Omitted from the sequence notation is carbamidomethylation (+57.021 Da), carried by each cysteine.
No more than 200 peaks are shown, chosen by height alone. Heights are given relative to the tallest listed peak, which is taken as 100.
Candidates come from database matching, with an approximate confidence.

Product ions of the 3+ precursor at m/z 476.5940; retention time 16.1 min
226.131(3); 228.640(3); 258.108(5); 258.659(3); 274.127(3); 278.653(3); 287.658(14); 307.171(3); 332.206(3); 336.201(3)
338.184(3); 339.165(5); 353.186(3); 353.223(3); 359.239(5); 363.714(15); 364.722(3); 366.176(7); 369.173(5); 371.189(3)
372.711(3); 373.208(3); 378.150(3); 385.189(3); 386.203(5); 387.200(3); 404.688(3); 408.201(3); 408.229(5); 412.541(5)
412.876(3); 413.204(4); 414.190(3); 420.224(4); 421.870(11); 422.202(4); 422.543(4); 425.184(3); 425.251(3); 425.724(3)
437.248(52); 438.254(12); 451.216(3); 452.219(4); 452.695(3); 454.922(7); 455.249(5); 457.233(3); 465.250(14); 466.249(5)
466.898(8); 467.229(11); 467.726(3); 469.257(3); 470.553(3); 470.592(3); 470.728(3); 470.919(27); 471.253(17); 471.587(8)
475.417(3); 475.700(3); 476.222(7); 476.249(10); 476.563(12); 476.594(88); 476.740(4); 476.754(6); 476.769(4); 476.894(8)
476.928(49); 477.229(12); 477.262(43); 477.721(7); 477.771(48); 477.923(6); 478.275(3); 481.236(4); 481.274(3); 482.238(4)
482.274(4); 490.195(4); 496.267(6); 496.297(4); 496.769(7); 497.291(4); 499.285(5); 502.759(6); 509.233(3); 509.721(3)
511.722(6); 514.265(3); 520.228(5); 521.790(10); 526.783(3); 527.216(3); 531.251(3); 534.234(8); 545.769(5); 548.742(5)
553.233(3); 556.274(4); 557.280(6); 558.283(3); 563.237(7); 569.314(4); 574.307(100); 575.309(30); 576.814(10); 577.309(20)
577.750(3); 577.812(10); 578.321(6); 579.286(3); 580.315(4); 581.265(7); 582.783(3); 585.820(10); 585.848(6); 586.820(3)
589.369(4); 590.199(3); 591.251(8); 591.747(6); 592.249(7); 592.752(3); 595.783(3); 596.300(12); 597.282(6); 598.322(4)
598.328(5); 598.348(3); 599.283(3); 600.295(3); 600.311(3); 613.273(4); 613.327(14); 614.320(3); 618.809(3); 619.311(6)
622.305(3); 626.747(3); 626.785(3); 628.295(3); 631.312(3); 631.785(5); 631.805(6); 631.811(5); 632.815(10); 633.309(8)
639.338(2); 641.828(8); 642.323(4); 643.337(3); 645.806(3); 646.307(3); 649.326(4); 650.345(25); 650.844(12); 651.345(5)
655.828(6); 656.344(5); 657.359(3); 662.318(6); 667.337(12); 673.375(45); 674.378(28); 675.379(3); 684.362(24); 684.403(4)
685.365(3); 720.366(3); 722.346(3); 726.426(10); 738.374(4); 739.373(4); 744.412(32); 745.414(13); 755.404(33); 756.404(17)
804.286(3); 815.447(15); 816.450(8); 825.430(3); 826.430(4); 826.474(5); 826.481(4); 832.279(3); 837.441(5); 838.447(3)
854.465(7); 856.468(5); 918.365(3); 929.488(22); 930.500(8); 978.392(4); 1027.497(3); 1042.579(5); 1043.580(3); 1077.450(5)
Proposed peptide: KEQLNAAVHVYR (99%)
Molecular formula: C63H102N20O18
Calculated mass: 1426.7681 Da
Intensity explained: 53%
Stretches of unproven order: Y11-R12
Peak assignments: int EQ 258.108 | y4(2+) 287.658 | b5(2+) 307.171 | int VHV 336.201 | y2 338.184 | b3-NH3 369.173 | int EQL 371.189 | y6(2+) 372.711 | b3 386.203 | y7(2+) 408.229 | y3-NH3 420.224 | y3 437.248 | y3 iso1 438.254 | y8(2+) 465.250 | prec-H2O(3+) 470.592 | prec-NH3(3+) 470.919 | prec-NH3(3+) iso1 471.253 | prec-NH3(3+) iso2 471.587 | prec(3+) 476.594 | b4-H2O 481.274 | b9(2+) 496.267 | b9(2+) iso1 496.769 | b4 499.285 | y9(2+) 521.790 | y4-NH3 557.280 | y4-NH3 iso1 558.283 | y4 574.307 | y4 iso1 575.309 | y10-NH3(2+) 577.309 | y10-NH3(2+) iso1 577.812 | y10(2+) 585.820 | b5-NH3 596.300 | b5 613.327 | y11-NH3(2+) 641.828 | y11(2+) 650.345 | y11(2+) iso1 650.844 | y11(2+) iso2 651.345 | y5-NH3 656.344 | b6-NH3 667.337 | y5 673.375 | y5 iso1 674.378 | y5 iso2 675.379 | b6 684.362 | b6 iso1 685.365 | b7-NH3 738.374 | y6 744.412 | y6 iso1 745.414 | b7 755.404 | b7 iso1 756.404 | y7 815.447 | y7 iso1 816.450 | a8 826.474 | b8-NH3 837.441 | b8-NH3 iso1 838.447 | b8 854.465 | y8 929.488 | y8 iso1 930.500 | y9 1042.579 | y9 iso1 1043.580

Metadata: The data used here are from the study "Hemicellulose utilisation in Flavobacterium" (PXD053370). The sample was prepared from Flavobacterium sp. F52. Sample details: material: whole cells; medium: minimal A medium with glucose. The digesting enzyme was trypsin. The mass spectrometer was Orbitrap Fusion.